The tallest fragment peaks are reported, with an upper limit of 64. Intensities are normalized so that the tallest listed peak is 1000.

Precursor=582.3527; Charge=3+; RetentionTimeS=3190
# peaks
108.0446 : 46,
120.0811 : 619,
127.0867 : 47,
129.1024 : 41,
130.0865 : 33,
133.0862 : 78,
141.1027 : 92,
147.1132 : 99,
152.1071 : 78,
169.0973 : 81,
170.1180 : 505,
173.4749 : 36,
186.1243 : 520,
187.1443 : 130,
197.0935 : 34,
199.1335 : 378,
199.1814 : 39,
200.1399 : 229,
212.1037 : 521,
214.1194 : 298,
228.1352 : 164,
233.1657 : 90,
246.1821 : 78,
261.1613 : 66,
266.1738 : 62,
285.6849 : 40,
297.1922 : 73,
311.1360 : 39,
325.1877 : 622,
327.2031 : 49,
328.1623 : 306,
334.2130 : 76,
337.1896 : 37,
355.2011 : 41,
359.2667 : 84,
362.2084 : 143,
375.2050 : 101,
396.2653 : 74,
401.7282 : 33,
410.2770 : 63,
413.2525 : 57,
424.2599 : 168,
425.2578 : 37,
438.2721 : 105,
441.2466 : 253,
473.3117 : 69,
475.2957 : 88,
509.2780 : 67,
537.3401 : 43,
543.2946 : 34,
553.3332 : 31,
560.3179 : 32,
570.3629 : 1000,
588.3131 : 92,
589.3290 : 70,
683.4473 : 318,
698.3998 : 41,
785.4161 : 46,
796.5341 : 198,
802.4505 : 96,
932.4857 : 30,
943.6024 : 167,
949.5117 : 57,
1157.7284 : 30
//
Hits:
1) NVNIFK[hydroxyisobutyryl]FIIPNIVK, 90%
Formula: C85H137N19O20
Calculated mass: 1744.0287 Da
Mass error: +4.3 ppm
Matched intensity: 78%
From protein: L-lactate dehydrogenase A chain (Ldha, P06151)
Location: 113-126
Protein's organism: Mus musculus
Order taken from the database: N1-V2
Peak assignments:
120.0811 → imm F
129.1024 → y1-H2O+
130.0865 → y1-NH3+
147.1132 → y1+
186.1243 → a2+
197.0935 → b2-NH3+
200.1399 → int NI-CO
212.1037 → int PN
214.1194 → b2+
228.1352 → int NI
233.1657 → int IF-CO
246.1821 → y2+
261.1613 → int IF
285.6849 → y5++
311.1360 → b3-NH3+
325.1877 → int IPN
327.2031 → int VNI
328.1623 → b3+
334.2130 → int FK[hydroxyisobutyryl]-CO
359.2667 → y3+
362.2084 → int FK[hydroxyisobutyryl]
375.2050 → int NIF
401.7282 → b6++
413.2525 → a4+
424.2599 → int PNIV
438.2721 → int IIPN
441.2466 → b4+
473.3117 → y4+
475.2957 → int IFK[hydroxyisobutyryl]
509.2780 → int FK[hydroxyisobutyryl]F
553.3332 → y5-NH3+
560.3179 → a5+
570.3629 → y5+
588.3131 → b5+
683.4473 → y6+
785.4161 → b6-NH3+
796.5341 → y7+
802.4505 → b6+
932.4857 → b7-NH3+
943.6024 → y8+
949.5117 → b7+
1157.7284 → y9+

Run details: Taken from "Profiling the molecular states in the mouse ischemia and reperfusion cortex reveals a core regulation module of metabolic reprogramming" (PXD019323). The analysed material came from Mus musculus. Digestion protease: trypsin. Acquisition: HCD on Q Exactive Plus.